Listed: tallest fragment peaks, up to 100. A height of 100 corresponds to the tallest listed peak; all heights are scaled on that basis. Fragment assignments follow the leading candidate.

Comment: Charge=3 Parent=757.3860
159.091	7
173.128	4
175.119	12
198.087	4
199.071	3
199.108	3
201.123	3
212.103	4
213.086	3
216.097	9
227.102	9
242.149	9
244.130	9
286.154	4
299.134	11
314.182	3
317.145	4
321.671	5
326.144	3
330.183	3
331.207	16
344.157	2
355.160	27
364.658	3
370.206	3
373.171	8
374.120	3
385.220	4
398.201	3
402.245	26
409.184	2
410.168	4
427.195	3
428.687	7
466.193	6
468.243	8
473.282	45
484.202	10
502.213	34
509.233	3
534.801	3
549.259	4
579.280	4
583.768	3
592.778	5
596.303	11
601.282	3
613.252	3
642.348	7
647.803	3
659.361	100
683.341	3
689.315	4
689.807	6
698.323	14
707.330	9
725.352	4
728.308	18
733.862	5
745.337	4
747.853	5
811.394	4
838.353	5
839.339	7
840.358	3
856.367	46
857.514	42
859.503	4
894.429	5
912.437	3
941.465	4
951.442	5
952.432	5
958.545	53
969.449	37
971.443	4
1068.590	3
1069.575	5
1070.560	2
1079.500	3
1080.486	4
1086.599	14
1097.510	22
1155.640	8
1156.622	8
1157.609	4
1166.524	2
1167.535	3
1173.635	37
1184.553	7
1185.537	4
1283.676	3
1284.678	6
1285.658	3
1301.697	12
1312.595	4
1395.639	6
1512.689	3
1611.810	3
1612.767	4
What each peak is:
* 175.119 = y1
* 331.207 = y3
* 402.245 = y4
* 473.282 = y5
* 659.361 = y6
* 330.183 = y6^2
* 958.545 = y9
* 1086.599 = y10
* 1173.635 = y11
* 1301.697 = y12
* 244.130 = b2
* 373.171 = b3
* 502.213 = b4
* 728.308 = b6
* 364.658 = b6^2
* 856.367 = b7
* 428.687 = b7^2
* 969.449 = b8
* 1097.510 = b9
* 549.259 = b9^2
* 592.778 = b10^2
* 1312.595 = b11
* 707.330 = b12^2
* 314.182 = y3-NH3
* 385.220 = y4-NH3
* 321.671 = y6-NH3^2
* 1068.590 = y10-H2O
* 1069.575 = y10-NH3
* 534.801 = y10-H2O^2
* 1283.676 = y12-H2O
* 1284.678 = y12-NH3
* 227.102 = b2-NH3
* 355.160 = b3-H2O
* 484.202 = b4-H2O
* 838.353 = b7-H2O
* 839.339 = b7-NH3
* 951.442 = b8-H2O
* 952.432 = b8-NH3
* 1079.500 = b9-H2O
* 1080.486 = b9-NH3
* 1166.524 = b10-H2O
* 583.768 = b10-H2O^2
* 647.803 = b11-H2O^2
* 1395.639 = b12-H2O
* 698.323 = b12-H2O^2
* 747.853 = b13-H2O^2
* 173.128 = internal TV-CO
* 198.087 = internal QS-H2O
* 201.123 = internal TV
* 216.097 = internal QS
* 242.149 = internal QI
* 286.154 = internal VW
* 299.134 = internal SQT-H2O
* 317.145 = internal SQT
* 326.144 = internal QSQ-H2O
* 344.157 = internal QSQ
* 370.206 = internal QIQ
* 374.120 = internal DEE
* 468.243 = internal PEQI
* 596.303 = internal PEQIQ
* 159.091 = Imm-W
* 1167.535 = b10-H2O+i
Top hit: KDEEPEQIQSQTVVWAAGVR, 99%
Modifications: none
Backbone bonds with an ion: 15 of 19
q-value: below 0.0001
Species: Bacillus atrophaeus
Precursor neutral mass: 2269.136 Da
Order taken from the database: K1-D2, P5-E6, G18-V19

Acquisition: In terms of species, the sample is from Bacillus atrophaeus ATCC 9372. Experimental condition: strain: ATCC 9372; material: spores; extract: SDS-PAGE single band, trypsin digest. Enzyme used for proteolysis: trypsin. Source instrument: Q Exactive HF.